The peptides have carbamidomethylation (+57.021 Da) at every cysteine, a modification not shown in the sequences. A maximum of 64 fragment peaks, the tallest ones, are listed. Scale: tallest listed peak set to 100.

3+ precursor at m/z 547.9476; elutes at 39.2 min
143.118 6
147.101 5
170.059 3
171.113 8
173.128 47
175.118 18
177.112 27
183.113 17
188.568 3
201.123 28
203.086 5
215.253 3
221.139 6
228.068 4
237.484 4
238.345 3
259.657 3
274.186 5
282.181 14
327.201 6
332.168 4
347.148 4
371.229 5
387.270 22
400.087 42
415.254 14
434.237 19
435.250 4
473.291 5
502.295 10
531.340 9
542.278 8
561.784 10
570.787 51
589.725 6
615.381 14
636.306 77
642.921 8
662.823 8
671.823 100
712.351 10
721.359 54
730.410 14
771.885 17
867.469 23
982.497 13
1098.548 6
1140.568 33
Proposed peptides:
  VTVAMGTDHDLDLVR [0.99]
Share of listed intensity explained: 79%
Backbone bonds with an ion: 14 of 14
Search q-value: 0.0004
Measured neutral mass: 1640.821 Da
Peaks accounted for: 671.823 is y12++, 636.306 is y11++, 721.359 is y13++, 570.787 is y10++, 173.128 is a2, 1140.568 is y10, 201.123 is b2, 867.469 is y7, 387.270 is y3, 434.237 is y7++, 175.118 is y1, 771.885 is y14++, 183.113 is b2-H2O, 615.381 is y5, 730.410 is y6, 282.181 is b3-H2O, 982.497 is y8, 712.351 is y13-H2O++, 561.784 is y10-H2O++, 502.295 is y4, 662.823 is y12-H2O++, 542.278 is y9++, 171.113 is int. VA, 143.118 is int. VA-CO, 203.086 is int. AM, 274.186 is y2, 371.229 is b4

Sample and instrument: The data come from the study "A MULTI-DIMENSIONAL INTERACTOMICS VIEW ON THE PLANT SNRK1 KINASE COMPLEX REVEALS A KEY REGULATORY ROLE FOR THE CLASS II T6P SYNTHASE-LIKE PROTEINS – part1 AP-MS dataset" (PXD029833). Biological source: Arabidopsis thaliana. Protease: trypsin.